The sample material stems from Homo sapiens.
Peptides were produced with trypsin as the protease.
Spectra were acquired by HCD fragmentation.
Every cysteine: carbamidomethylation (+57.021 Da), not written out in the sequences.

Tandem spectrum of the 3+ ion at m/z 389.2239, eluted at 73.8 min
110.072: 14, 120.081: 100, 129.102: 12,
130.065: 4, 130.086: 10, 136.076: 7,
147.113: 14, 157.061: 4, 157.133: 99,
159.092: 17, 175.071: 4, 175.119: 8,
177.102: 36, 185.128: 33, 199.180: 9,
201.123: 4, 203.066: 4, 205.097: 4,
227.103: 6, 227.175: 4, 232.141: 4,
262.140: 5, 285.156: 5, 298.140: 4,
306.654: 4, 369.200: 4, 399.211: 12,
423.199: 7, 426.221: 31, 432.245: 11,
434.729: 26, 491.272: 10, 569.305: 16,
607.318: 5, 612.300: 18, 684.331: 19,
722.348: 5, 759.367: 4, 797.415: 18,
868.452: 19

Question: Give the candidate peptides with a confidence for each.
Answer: ALLALN[Deamidated]HGLDK
Estimated confidence: confident
Other possibilities: none

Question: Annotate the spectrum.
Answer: 110.072 Imm-H; 129.102 y1-H2O; 130.086 y1-NH3; 147.113 y1; 157.133 a2; 185.128 b2; 199.180 internal LL-CO; 227.175 internal LL; 262.140 y2; 285.156 y5²⁺; 399.211 y7²⁺; 423.199 internal LN[Deamidated]HG; 426.221 y8-NH3²⁺; 432.245 y4; 434.729 y8²⁺; 491.272 y9²⁺; 569.305 y5; 684.331 y6; 797.415 y7; 868.452 y8

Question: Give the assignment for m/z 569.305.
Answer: The annotation at m/z 569.305 is y5, which stands for the last 5 residues (HGLDK), charge 1+.

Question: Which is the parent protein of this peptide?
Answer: Stromal interaction molecule 1 (STIM1, Q13586), residues 582 to 592.

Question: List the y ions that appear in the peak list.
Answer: y1, y2, y4, y5, y6, y7, y8 and y9.